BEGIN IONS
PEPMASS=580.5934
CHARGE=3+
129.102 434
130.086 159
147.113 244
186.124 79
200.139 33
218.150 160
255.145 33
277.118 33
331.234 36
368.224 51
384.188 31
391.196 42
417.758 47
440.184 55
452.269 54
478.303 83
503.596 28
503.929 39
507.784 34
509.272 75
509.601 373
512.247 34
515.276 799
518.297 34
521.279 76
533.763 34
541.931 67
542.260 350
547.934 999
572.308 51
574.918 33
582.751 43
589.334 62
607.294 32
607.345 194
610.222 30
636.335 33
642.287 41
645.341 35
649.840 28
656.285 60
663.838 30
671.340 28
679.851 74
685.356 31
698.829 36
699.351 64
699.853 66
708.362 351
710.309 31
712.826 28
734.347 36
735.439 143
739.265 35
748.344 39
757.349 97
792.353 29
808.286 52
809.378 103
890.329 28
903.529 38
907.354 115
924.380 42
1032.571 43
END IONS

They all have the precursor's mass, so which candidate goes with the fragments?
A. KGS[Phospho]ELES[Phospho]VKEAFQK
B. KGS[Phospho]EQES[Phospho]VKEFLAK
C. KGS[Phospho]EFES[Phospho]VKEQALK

B, peptide KGS[Phospho]EQES[Phospho]VKEFLAK. Looking at matched b and y ions, we get 2 for A, 11 for B and 3 for C.

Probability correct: 0.99
Fragment ions: 147.113 -> y1, 218.150 -> y2, 331.234 -> y3, 478.303 -> y4, 607.345 -> y5, 735.439 -> y6, 368.224 -> y6++, 417.758 -> y7++, 186.124 -> b2, 610.222 -> b5, 739.265 -> b6, 129.102 -> y1-H2O, 130.086 -> y1-NH3, 200.139 -> y2-H2O, 589.334 -> y5-H2O, 903.529 -> y8-H3PO4, 452.269 -> y8-H3PO4++, 1032.571 -> y9-H3PO4, 645.341 -> y11-H3PO4++, 757.349 -> y13-H3PO4++, 255.145 -> b3-H3PO4, 384.188 -> b4-H3PO4, 512.247 -> b5-H3PO4, 808.286 -> b7-H3PO4, 907.354 -> b8-H3PO4, 582.751 -> b10-H3PO4++, 656.285 -> b11-H3PO4++, 712.826 -> b12-H3PO4++, 748.344 -> b13-H3PO4++, 547.934 -> precursor-H3PO4+++, 574.918 -> precursor-NH3+++, 277.118 -> internal EF, 518.297 -> internal KEFL